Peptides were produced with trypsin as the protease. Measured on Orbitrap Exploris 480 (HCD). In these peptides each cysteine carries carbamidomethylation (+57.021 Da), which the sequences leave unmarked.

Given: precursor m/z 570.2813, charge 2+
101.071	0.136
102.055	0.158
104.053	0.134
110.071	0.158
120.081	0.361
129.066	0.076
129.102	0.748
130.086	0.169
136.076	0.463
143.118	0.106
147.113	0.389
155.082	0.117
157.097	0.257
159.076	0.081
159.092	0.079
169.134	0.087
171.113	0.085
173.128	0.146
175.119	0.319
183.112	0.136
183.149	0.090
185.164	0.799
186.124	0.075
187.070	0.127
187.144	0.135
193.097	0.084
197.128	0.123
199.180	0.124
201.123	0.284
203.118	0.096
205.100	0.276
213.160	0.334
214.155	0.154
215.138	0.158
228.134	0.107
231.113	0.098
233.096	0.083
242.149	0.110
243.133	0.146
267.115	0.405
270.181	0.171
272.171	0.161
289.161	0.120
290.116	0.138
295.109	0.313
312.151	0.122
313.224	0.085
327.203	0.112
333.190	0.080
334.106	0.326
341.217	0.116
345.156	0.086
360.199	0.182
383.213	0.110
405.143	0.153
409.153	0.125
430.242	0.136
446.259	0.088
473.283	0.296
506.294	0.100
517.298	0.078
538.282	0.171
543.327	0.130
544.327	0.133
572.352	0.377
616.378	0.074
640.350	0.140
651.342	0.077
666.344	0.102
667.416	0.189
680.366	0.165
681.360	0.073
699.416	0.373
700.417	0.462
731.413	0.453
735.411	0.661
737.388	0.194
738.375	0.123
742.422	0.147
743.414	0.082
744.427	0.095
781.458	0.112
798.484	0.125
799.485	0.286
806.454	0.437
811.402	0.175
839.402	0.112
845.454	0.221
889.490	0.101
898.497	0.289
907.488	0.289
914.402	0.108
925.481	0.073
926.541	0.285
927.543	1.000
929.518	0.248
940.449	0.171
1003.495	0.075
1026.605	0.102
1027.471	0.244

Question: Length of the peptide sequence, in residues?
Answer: It contains 11 residues.

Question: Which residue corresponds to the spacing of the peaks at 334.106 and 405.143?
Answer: The spacing comes out at 71.037. That corresponds to alanine (A), residue mass 71.037.

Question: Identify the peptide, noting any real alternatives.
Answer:
#1 DAM(+15.99)AYVLAGGR (0.99)

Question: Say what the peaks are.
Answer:
m/z 735.411: y7
m/z 136.076: Y immonium
m/z 806.454: y8
m/z 572.352: y6
m/z 334.106: b3
m/z 175.119: y1
m/z 473.283: y5
m/z 360.199: y4
m/z 538.282: p-CH4SO^2
m/z 405.143: b4
m/z 104.053: M immonium
m/z 187.070: b2
m/z 289.161: y3
m/z 889.490: y9-CH4SO
m/z 159.076: a2
Probably mixed in: IVGAVGVIGPTR/2 at m/z 569.85, with b2 213.160, b3 270.181, b4 341.217, y4 430.242, y5 543.327, y7 699.416, y8 798.484, y10 926.541